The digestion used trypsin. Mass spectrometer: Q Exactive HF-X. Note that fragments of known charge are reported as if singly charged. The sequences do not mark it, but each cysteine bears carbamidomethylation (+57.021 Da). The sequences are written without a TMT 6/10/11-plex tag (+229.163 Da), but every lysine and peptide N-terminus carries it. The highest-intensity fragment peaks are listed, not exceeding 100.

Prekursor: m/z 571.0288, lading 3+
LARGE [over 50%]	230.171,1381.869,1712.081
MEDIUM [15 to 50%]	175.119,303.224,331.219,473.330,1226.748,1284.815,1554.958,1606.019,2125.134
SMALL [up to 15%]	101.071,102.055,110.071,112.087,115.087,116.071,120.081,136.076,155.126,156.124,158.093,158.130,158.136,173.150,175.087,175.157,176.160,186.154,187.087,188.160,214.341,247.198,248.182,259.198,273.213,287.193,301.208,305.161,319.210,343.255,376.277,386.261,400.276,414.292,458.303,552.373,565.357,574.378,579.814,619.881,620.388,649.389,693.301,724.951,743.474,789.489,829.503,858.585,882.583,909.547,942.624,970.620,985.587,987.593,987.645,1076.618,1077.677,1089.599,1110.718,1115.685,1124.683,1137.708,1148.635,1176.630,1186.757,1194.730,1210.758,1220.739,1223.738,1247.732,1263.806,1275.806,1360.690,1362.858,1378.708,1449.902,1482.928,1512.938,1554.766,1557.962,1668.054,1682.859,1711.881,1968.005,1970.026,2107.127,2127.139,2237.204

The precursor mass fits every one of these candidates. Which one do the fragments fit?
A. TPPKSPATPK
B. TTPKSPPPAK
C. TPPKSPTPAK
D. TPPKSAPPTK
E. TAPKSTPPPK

Pick A, TPPKSPATPK. Looking at matched b and y ions, we get 9 for A, 2 for B, 5 for C, 7 for D and 4 for E.

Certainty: firm, 99%
Assignments: intact tag at 230.171, a1 at 303.224, b1 at 331.219, y1 at 376.277, a2 at 400.276, y2 at 473.330, parent-NH3^3 at 565.357, y3 at 574.378, b8^2 at 619.881, y6 at 829.503, b4 at 882.583, b7 at 1137.708, y7 at 1186.757, b8-H2O at 1220.739, y9-H2O at 1362.858